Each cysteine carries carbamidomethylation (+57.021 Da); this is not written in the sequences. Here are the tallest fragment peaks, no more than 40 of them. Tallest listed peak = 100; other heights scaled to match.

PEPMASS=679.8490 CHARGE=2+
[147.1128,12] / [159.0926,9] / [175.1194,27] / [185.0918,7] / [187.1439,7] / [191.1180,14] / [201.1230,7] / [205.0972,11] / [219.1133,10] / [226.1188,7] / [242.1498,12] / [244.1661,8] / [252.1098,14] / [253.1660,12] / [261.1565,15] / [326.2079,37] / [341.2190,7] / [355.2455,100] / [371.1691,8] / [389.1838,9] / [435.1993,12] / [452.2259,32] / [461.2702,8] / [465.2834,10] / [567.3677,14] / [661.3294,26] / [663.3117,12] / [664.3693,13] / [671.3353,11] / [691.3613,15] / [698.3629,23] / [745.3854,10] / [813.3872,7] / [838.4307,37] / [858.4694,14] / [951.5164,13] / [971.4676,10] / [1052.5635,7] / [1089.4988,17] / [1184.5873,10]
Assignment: LRFEDYFVNR [0.99]
PTMs: none | Calculated mass: 1357.6779 Da | Intensity explained: 22% | Backbone bonds with an ion: 5 of 9 | Precursor neutral mass: 1357.683 Da | Order not shown by the fragments: L1-R2, F3-E4, Y6-F7, V8-N9
Peak assignments:
[147.1128,12] = ? / [159.0926,9] = ? / [175.1194,27] = y1 / [185.0918,7] = ? / [187.1439,7] = ? / [191.1180,14] = ? / [201.1230,7] = ? / [205.0972,11] = ? / [219.1133,10] = ? / [226.1188,7] = ? / [242.1498,12] = ? / [244.1661,8] = ? / [252.1098,14] = ? / [253.1660,12] = b2-NH3 / [261.1565,15] = ? / [326.2079,37] = ? / [341.2190,7] = ? / [355.2455,100] = ? / [371.1691,8] = ? / [389.1838,9] = ? / [435.1993,12] = ? / [452.2259,32] = ? / [461.2702,8] = ? / [465.2834,10] = ? / [567.3677,14] = ? / [661.3294,26] = b5 / [663.3117,12] = ? / [664.3693,13] = ? / [671.3353,11] = precursor-NH3²⁺ / [691.3613,15] = ? / [698.3629,23] = y5 / [745.3854,10] = ? / [813.3872,7] = y6 / [838.4307,37] = ? / [858.4694,14] = ? / [951.5164,13] = ? / [971.4676,10] = b7 / [1052.5635,7] = ? / [1089.4988,17] = y8 / [1184.5873,10] = b9

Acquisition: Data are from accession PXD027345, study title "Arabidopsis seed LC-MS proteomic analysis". The sample is from Arabidopsis thaliana. Sample details: strain: Columbia-0; material: germinating seeds; genotype: wild type; extract: total protein, chloroform/methanol precipitation, tryptic digest. Peptides were produced with trypsin as the protease. Recorded with HCD fragmentation (instrument: Q Exactive HF).